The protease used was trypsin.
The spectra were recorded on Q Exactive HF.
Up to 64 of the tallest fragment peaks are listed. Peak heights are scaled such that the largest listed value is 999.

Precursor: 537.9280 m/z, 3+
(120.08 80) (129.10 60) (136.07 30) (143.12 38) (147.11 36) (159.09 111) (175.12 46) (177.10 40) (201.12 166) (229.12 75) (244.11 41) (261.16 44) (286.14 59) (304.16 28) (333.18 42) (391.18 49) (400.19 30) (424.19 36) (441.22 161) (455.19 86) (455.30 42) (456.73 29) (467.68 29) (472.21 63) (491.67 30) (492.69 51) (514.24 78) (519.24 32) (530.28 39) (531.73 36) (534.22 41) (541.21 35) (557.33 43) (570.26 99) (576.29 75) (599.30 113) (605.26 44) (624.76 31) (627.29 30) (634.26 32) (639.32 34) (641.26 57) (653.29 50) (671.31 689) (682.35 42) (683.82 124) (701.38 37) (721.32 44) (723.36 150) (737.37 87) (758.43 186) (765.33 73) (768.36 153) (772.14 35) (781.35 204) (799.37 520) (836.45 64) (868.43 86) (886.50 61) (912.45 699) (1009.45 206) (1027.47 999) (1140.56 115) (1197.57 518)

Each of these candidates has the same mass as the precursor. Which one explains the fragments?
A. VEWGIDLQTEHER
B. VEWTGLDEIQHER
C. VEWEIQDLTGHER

A (VEWGIDLQTEHER). b and y ions that find a matching peak: 15 for A, 6 for B and 6 for C.

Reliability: very high
Assignments: 1027.47 (y8), 912.45 (y7), 671.31 (y5), 799.37 (y6), 1197.57 (y10), 781.35 (y6-H2O), 201.12 (a2), 441.22 (y3), 683.82 (y11-NH3 2+), 1140.56 (y9), 159.09 (W immonium), 570.26 (y4), 514.24 (y8 2+), 229.12 (b2), 472.21 (b4), 286.14 (internal-GID), 653.29 (y5-H2O), 391.18 (y6-H2O 2+), 175.12 (y1), 244.11 (internal-WG), 424.19 (y3-NH3), 400.19 (y6 2+), 456.73 (y7 2+), 304.16 (y2)